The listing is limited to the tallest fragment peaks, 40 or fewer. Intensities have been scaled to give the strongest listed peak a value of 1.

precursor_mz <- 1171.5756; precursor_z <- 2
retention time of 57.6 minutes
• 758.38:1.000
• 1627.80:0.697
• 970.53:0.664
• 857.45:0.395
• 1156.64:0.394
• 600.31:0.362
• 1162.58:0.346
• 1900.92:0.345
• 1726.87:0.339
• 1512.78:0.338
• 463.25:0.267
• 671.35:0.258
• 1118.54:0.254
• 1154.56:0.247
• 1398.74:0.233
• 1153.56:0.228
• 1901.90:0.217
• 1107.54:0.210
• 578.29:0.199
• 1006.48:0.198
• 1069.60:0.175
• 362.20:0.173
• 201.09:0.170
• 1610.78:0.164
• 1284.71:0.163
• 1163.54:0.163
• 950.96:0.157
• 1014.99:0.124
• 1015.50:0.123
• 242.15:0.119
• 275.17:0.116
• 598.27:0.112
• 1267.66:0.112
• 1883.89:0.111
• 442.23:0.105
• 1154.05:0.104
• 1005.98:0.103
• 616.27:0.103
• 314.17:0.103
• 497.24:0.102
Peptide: EAIQC(pam)VDNNQSVLVSAHTSAGK [strong, 90%]
Formula: C96H160N30O36S; Calculated mass: 2341.1332 Da; Error: +1.5 ppm; Cleavages seen: 18 of 21; Protein match: Exosome RNA helicase MTR4 (MTREX, P42285); Organism: Homo sapiens; Order not shown by the fragments: E1-A2, A20-K22
Identified fragments:
b2	201.09
int IQ	242.15
y3	275.17
b3	314.17
y4	362.20
b4	442.23
y5	463.25
b5-H2O	598.27
y6	600.31
b5	616.27
y7	671.35
y8	758.38
y9	857.45
y18(2+)	950.96
y10	970.53
y19-H2O(2+)	1005.98
y19-NH3(2+)	1006.48
y19(2+)	1014.99
y11	1069.60
y12	1156.64
precursor-H2O(2+)	1162.58
y13-NH3	1267.66
y13	1284.71
y14	1398.74
y15	1512.78
y16-NH3	1610.78
y16	1627.80
y17	1726.87
y18-NH3	1883.89
y18	1900.92

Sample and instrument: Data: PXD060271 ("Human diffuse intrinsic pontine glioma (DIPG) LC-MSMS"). The material is from Homo sapiens. Sample conditions: material: cells; extract: anti-Flag immunoprecipitation. Proteolytic enzyme: trypsin. Instrument: Q Exactive HF, HCD.